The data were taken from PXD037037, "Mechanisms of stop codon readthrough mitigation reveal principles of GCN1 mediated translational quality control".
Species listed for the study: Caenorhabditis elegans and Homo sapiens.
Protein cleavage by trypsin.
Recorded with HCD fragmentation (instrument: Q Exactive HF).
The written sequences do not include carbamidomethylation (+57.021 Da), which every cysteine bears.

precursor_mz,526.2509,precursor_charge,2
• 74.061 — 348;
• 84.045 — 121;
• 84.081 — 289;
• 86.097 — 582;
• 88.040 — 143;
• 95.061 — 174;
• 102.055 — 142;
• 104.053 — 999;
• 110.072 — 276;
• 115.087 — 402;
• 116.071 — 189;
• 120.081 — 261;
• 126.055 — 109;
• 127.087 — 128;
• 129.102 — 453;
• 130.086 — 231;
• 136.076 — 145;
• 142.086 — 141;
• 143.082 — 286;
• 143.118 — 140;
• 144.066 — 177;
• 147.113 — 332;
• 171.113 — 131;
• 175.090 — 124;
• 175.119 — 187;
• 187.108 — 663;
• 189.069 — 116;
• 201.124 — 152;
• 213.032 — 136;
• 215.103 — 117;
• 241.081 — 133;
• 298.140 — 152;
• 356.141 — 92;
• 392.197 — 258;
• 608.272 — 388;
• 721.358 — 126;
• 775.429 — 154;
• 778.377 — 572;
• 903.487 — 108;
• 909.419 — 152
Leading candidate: AAMGLSEGGMK 0.99
Modified residues: none; Formula: C42H74N12O15S2; Precursor mass error: +3.3 ppm; Explained intensity: 60%; Bond coverage: 6 of 10; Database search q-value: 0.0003; Protein: Succinate dehydrogenase [ubiquinone] flavoprotein subunit, mitochondrial (sdha-2, O44954); Protein's organism: Caenorhabditis elegans; Order not fixed by the main ion series: S6-E7, G8-M10
Matched peaks: 84.045: immonium E-H2O, 84.081: immonium K-NH3, 86.097: immonium L/I, 102.055: immonium E, 104.053: immonium M, 115.087: a2, 129.102: y1-H2O, 130.086: y1-NH3, 143.082: b2, 143.118: int GL-CO, 147.113: y1, 171.113: int GL, 189.069: int MG, 201.124: int LS, 392.197: y4, 608.272: y6, 721.358: y7, 778.377: y8, 909.419: y9